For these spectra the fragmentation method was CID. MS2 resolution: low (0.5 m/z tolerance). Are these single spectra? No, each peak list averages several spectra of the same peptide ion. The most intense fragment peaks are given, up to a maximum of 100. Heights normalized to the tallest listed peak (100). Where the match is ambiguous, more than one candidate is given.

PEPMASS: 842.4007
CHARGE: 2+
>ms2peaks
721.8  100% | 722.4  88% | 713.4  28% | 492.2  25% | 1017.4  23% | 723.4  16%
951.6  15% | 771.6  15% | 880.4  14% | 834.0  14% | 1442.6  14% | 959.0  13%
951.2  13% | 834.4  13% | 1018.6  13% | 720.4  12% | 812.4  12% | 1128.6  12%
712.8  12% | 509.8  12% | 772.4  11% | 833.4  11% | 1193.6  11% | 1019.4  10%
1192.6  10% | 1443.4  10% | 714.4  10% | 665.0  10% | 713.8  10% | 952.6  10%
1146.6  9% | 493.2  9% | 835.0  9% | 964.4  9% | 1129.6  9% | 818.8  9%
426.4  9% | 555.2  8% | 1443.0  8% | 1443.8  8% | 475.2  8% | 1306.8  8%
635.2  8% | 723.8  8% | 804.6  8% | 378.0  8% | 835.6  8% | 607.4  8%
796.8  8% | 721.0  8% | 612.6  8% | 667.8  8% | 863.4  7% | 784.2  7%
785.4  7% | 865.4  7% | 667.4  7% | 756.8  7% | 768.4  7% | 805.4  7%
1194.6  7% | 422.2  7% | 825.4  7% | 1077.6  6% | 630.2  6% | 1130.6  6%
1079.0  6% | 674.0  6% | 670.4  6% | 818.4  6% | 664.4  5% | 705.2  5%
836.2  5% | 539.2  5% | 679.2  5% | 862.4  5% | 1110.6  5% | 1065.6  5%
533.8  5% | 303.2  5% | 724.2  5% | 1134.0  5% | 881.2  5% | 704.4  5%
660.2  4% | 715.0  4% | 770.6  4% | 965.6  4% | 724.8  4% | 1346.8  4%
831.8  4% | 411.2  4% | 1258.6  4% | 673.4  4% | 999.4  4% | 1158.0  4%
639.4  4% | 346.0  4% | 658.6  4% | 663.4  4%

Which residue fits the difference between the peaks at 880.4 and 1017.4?
Measured gap 137.0 versus residue mass 137.1: a match to histidine (H).

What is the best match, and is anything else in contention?
AAVPSIQHC[+57.0215]LDNC[+57.0215]AK
Conf.: 0.99
Runners-up: none in contention

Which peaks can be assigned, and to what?
mz,ion
475.2,y4-NH3
492.2,y4
493.2,y4 M+1
639.4,a7
667.4,b7
673.4,y11²⁺
720.4,y6
721.8,y12²⁺
771.6,y13²⁺
833.4,prec-H2O²⁺
862.4,y7-H2O
863.4,y7-NH3
880.4,y7
964.4,b9
965.6,b9 M+1
999.4,y8-H2O
1017.4,y8
1018.6,y8 M+1
1077.6,b10
1192.6,b11
1258.6,y10
1442.6,y12

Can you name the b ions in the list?
b7, b9, b10 and b11.

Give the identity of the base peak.
The peak at m/z 721.8 is y12²⁺: the last 12 residues (PSIQHCLDNCAK), charge 2+.

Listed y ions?
y4, y6, y7, y8, y10, y11, y12 and y13.